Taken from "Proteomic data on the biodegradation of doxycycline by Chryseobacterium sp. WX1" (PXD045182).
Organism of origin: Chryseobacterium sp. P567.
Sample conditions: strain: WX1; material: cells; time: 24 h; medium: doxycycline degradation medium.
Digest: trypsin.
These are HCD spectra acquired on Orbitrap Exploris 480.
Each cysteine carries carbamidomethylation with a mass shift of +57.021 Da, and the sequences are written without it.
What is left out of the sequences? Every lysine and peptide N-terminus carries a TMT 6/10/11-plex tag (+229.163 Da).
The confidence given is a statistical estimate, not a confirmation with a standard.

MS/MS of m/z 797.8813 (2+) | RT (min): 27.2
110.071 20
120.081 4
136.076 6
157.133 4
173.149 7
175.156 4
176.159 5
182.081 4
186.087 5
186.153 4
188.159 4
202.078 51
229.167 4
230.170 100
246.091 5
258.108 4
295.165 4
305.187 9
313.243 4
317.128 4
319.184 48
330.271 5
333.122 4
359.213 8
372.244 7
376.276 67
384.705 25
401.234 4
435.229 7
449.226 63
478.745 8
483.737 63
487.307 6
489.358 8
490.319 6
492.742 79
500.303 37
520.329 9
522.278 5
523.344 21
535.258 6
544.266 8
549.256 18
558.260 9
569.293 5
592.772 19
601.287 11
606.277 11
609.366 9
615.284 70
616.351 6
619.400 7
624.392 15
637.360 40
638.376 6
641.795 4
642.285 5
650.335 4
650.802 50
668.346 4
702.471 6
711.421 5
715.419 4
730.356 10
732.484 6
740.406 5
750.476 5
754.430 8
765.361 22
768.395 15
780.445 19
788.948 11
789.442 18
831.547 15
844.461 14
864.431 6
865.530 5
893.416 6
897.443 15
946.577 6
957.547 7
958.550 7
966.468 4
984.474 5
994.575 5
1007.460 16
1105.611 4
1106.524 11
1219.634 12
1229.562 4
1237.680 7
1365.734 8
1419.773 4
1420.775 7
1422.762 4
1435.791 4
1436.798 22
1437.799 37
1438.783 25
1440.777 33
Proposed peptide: AAQHMESMNALY
Probability: 99%
PTMs: only the fixed ones; Calculated monoisotopic mass: 1593.7482 Da; Explained intensity: 45%; Bond coverage: 10 of 11; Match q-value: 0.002; Peptide ends: one end was not made by the enzyme
Peaks accounted for:
110.07: imm. H
136.08: imm. Y
182.08: y1
230.17: intact tag
295.17: y2
317.13: internal MNA
333.12: internal SMN
372.24: b2
449.23: b6^2
483.74: b7-18^2
492.74: b7^2
500.30: b3
549.26: b8-18^2
558.26: b8^2
606.28: b9-18^2
609.37: a4
615.28: b9^2
637.36: b4
641.80: b10-18^2
642.29: b10-17^2
650.80: b10^2
740.41: a5
768.40: b5
897.44: b6
966.47: b7-18
984.47: b7
1229.56: b9